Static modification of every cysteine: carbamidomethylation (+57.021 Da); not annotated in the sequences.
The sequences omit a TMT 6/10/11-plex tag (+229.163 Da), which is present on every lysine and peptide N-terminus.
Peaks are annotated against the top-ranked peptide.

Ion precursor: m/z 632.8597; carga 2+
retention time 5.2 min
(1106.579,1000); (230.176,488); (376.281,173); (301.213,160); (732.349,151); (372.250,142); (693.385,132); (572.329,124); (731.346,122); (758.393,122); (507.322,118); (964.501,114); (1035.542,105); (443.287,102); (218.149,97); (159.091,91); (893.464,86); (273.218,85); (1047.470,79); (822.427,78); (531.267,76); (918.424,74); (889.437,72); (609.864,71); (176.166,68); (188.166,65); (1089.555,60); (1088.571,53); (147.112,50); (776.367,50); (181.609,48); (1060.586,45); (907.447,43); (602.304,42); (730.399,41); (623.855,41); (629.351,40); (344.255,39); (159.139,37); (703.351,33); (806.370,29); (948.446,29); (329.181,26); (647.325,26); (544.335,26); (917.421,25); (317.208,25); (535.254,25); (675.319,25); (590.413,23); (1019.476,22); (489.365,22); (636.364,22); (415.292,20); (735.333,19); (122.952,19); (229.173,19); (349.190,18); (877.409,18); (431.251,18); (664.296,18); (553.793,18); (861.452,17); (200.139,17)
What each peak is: 273.218 -> a1 | 301.213 -> b1 | 344.255 -> a2 | 372.250 -> b2 | 376.281 -> y1 | 415.292 -> a3 | 443.287 -> b3 | 507.322 -> y2 | 544.335 -> a4 | 572.329 -> b4 | 623.855 -> prec-H2O(2+) | 629.351 -> b5 | 636.364 -> y3 | 693.385 -> y4 | 730.399 -> a6 | 758.393 -> b6 | 822.427 -> y5 | 889.437 -> b7 | 893.464 -> y6 | 964.501 -> y7
Candidate: AAAEGEMK 0.99
Modifications: only the fixed ones | Elemental formula: C48[13C]8H95N11[15N]2O17S | Calculated monoisotopic mass: 1263.6899 Da | Mass error: +11.8 ppm | Share of listed intensity explained: 34% | Source protein: Glyceraldehyde-3-phosphate dehydrogenase A (gapA, P0A9B4) | Protein positions: 262-269 | Species: Escherichia coli | Neutral mass: 1263.705 Da | Residues the ladder does not order: none

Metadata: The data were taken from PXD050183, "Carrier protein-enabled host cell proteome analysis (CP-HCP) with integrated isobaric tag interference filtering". The sample under study is from Escherichia coli. Recorded for this sample: strain: DH5-alpha; material: cell lysate digest; medium: LB broth. The proteins were cleaved with trypsin. Mass spectrometer: Orbitrap Fusion. Fragmentation method: HCD.